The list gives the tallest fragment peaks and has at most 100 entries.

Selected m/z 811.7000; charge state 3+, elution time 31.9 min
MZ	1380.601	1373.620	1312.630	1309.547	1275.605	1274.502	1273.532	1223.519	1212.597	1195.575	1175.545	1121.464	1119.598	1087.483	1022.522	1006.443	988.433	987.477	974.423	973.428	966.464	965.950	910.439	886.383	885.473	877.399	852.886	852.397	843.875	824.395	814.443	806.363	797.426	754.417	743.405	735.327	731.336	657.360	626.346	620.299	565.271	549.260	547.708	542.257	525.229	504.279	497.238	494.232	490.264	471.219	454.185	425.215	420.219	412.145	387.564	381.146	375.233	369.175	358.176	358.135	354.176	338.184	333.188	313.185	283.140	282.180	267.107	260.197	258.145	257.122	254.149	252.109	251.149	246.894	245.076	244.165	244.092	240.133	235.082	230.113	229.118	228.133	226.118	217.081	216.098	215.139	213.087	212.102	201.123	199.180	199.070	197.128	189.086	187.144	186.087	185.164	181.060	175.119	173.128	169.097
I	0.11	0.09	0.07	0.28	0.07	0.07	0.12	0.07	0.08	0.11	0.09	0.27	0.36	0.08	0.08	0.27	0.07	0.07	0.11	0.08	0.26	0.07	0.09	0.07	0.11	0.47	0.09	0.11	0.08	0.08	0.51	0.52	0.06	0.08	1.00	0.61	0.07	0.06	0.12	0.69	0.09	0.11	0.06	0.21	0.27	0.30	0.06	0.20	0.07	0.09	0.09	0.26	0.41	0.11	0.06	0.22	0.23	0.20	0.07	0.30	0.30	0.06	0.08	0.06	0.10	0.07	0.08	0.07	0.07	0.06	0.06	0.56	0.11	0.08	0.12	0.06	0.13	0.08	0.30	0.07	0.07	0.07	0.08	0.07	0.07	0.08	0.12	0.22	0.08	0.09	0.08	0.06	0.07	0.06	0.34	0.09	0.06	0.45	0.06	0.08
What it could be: {"NAGDLAPAGGAASASTDEAADAESGTR": 0.99}
Molecular formula: C95H153N31O44
Matched intensity: 46%
Protein's organism: Homo sapiens
Neutral mass: 2432.078 Da
Peak labels: 620.299 = y6, 735.327 = y7, 806.363 = y8, 877.399 = y9, 175.119 = y1, 420.219 = y4, 186.087 = b2, 358.135 = b4, 354.176 = int PAGGA, 1309.547 = y13, 525.229 = b6-NH3, 1006.443 = y10, 1121.464 = y11, 425.215 = int PAGGAA, 966.464 = b12, 212.102 = int AAS-H2O, 542.257 = b6, 244.092 = int AGD, 549.260 = y5, 283.140 = int PAGG, 471.219 = b5, 333.188 = y3, 1087.483 = y24-NH3 2+, 973.428 = y22-NH3 2+, 226.118 = int PAG, 824.395 = b10, 240.133 = int APA, 230.113 = int AAS, 988.433 = y10-H2O, 282.180 = int LAP, 257.122 = int AGGA

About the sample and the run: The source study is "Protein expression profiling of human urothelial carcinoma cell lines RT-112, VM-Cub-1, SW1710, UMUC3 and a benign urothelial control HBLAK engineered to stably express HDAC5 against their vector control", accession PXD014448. Sample organism: Homo sapiens. The sample: strain: HBLAK; material: cultured cells; genotype: empty vector control; health: benign urothelial; medium: CnT-Prime epithelial culture medium. Cleavage enzyme: trypsin. Mass spectrometer: Q Exactive. Fragmentation method: HCD.